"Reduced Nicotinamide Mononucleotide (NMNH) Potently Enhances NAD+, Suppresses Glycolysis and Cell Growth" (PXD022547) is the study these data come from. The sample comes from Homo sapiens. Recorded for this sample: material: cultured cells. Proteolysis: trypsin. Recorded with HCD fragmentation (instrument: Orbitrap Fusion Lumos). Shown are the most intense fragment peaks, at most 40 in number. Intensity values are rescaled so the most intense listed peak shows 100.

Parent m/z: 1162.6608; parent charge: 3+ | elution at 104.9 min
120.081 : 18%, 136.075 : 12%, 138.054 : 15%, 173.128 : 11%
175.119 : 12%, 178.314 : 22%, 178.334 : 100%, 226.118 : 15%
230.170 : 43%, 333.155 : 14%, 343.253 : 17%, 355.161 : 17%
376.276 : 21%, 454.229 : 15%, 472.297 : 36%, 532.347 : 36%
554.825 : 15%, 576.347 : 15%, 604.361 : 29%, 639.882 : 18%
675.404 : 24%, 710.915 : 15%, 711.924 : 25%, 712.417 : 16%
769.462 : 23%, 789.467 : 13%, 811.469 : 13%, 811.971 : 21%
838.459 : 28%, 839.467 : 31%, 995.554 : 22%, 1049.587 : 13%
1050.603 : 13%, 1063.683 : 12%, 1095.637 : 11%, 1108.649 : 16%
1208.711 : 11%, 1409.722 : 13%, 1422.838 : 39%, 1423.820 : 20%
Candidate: (tmt)-IEPLSPELVAAASAVADSLPFDK(tmt)QTTK(tmt) (90%)
Precursor error: -0.9 ppm | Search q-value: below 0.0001 | Source protein: Small ribosomal subunit protein mS31 (MRPS31, Q92665) | Measured neutral mass: 3484.961 Da | Order not shown by the fragments: P3-S5, P6-E7, V9-D17, S18-L19, P20-D22, K23-T26
Peak assignments:
ion	m/z
imm F	120.081
cleaved tag	230.170
b1	343.253
y1	376.276
b2	472.297
y5^2	532.347
y8^2	711.924
b5	769.462
y10^2	811.971
b7	995.554
y5	1063.683
b8	1108.649
y8	1422.838